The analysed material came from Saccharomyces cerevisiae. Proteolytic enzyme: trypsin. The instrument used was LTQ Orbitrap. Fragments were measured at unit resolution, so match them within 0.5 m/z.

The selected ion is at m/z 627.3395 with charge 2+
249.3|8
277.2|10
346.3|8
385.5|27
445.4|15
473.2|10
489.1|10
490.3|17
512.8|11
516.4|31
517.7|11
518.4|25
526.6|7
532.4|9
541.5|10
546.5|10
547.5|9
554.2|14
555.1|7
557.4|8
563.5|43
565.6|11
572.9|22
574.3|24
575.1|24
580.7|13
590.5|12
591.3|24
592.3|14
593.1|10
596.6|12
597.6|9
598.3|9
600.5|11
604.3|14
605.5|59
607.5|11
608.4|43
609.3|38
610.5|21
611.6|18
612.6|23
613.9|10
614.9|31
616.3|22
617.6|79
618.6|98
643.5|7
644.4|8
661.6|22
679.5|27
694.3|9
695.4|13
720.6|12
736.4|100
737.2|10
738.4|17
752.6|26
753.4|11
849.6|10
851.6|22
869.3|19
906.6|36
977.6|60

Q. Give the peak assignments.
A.
| m/z | ion |
|---|---|
| 516.4 | y4 |
| 679.5 | y5 |
| 736.4 | y6 |
| 849.6 | y7 |
| 906.6 | y8 |
| 977.6 | y9 |
| 277.2 | b2 |
| 518.4 | b5 |
| 738.4 | b7 |
| 557.4 | b6-H2O |
| 851.6 | b8-H2O |
| 249.3 | a2 |
| 618.6 | prec-H2O++ |
| 737.2 | y6 isotope |

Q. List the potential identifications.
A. LYAGLGYMPIR, 99%

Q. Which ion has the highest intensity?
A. m/z 736.4, ion y6, the last 6 residues (GYMPIR), charge 1+.

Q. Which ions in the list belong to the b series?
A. b2, b5 and b7.

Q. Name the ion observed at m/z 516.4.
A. That's y4 at m/z 516.4, in other words the last 4 residues (MPIR), charge 1+.